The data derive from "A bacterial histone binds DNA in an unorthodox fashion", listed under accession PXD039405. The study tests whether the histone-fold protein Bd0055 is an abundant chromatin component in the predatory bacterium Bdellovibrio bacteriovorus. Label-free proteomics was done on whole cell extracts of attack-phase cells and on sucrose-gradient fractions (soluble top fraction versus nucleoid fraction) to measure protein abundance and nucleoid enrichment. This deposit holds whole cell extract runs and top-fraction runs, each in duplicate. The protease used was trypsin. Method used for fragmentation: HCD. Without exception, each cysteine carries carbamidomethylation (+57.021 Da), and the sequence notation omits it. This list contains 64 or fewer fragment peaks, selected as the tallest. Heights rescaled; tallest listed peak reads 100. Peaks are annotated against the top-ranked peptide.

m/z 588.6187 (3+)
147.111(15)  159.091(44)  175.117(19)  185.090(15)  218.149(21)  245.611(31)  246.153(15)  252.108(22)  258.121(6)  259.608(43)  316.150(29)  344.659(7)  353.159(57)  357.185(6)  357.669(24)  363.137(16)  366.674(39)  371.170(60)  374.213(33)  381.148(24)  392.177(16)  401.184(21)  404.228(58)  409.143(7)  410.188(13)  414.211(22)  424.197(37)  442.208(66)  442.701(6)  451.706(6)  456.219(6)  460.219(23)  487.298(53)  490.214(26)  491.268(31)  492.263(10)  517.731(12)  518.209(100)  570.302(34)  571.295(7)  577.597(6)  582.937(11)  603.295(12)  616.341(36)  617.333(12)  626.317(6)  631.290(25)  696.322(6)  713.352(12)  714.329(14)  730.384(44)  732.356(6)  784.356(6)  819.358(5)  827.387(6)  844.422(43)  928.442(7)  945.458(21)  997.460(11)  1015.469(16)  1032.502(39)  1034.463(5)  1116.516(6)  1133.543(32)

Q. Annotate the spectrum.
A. 175.117 y1 +R | 246.153 y2 +A | 374.213 y3 +Q | 487.298 y4 +L | 616.341 y5 +E | 730.384 y6 +N | 844.422 y7 +N | 945.458 y8 +T | 1032.502 y9 +S | 1133.543 y10 +T | 252.108 b2 +HN | 381.148 b3 +E | 518.209 b4 +H | 259.608 b4++ | 631.290 b5 +L | 316.150 b5++ | 366.674 b6++ +T | 819.358 b7 +S | 410.188 b7++ | 1034.463 b9 +TN | 517.731 b9++ | 357.185 y3-NH3 | 713.352 y6-NH3 | 827.387 y7-NH3 | 928.442 y8-NH3 | 1015.469 y9-NH3 | 1116.516 y10-NH3 | 363.137 b3-H2O | 714.329 b6-H2O | 357.669 b6-H2O++ | 401.184 b7-H2O++ | 451.706 b8-H2O++ | 353.159 a3 | 490.214 a4 | 603.295 a5 | 582.937 precursor-NH3+++

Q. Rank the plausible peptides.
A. HNEHLTSTNNELQAR
How sure: 0.99

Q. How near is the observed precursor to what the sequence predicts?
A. The calculated m/z is 588.6188, so the error is -0.2 ppm.

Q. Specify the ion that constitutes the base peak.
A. m/z 518.209 corresponds to b4, i.e. the first 4 residues (HNEH), charge 1+.

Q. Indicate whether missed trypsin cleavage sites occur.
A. No, none.